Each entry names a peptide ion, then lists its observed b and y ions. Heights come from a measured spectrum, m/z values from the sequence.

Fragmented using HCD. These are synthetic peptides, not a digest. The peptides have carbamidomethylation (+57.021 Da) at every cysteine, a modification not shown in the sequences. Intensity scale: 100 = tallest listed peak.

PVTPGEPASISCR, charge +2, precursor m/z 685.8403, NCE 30
{175.119, 3}(y1) {197.128, 55}(b2) {298.176, 64}(b3)
{335.150, 1}(y2) {395.229, 1}(b4) {395.697, 7}(y7²⁺)
{422.182, 5}(y3) {452.250, 1}(b5) {460.219, 1}(y8²⁺)
{535.266, 3}(y4) {537.256, 47}(y10²⁺) {581.293, 7}(b6)
{587.780, 45}(y11²⁺) {622.298, 6}(y5) {693.335, 3}(y6)
{790.388, 66}(y7) {919.430, 5}(y8) {976.452, 13}(y9)
{1073.504, 100}(y10) {1174.552, 25}(y11) {1273.620, 3}(y12)

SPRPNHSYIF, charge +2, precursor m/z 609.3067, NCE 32
{166.086, 35}(y1) {279.170, 12}(y2) {345.178, 34}(b6²⁺)
{388.694, 100}(b7²⁺) {470.225, 48}(b8²⁺) {689.348, 20}(b6)
{776.380, 14}(b7) {939.443, 17}(b8)

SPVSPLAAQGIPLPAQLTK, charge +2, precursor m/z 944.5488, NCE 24
{147.113, 2}(y1) {185.092, 4}(b2) {248.160, 5}(y2)
{284.160, 9}(b3) {361.245, 5}(y3) {371.193, 22}(b4)
{468.245, 1}(b5) {489.303, 4}(y4) {560.340, 1}(y5)
{581.329, 9}(b6) {652.366, 19}(b7) {657.393, 37}(y6)
{723.404, 14}(b8) {759.456, 44}(y15²⁺) {770.477, 2}(y7)
{802.972, 23}(y16²⁺) {851.462, 17}(b9) {867.530, 100}(y8)
{901.033, 4}(y18²⁺) {908.484, 8}(b10) {980.614, 7}(y9)
{1021.568, 52}(b11) {1037.635, 34}(y10) {1118.620, 1}(b12)
{1165.694, 17}(y11) {1231.704, 15}(b13) {1236.731, 25}(y12)
{1307.768, 13}(y13) {1399.794, 2}(b15) {1420.852, 3}(y14)
{1517.905, 23}(y15) {1527.853, 2}(b16) {1604.937, 7}(y16)
{1640.937, 2}(b17) {1704.005, 2}(y17) {1741.985, 1}(b18)

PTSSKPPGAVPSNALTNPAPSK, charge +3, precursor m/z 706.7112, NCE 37
{147.113, 27}(y1) {199.108, 30}(b2) {234.145, 28}(y2)
{286.140, 6}(b3) {331.198, 100}(y3) {373.172, 4}(b4)
{402.235, 7}(y4) {412.219, 14}(b9²⁺) {461.753, 6}(b10²⁺)
{499.287, 64}(y5) {501.267, 19}(b5) {613.330, 19}(y6)
{714.378, 30}(y7) {809.433, 12}(y17²⁺) {827.462, 21}(y8)
{898.499, 10}(y9) {922.499, 33}(b10) {1012.542, 17}(y10)
{1099.574, 14}(y11) {1196.627, 31}(y12)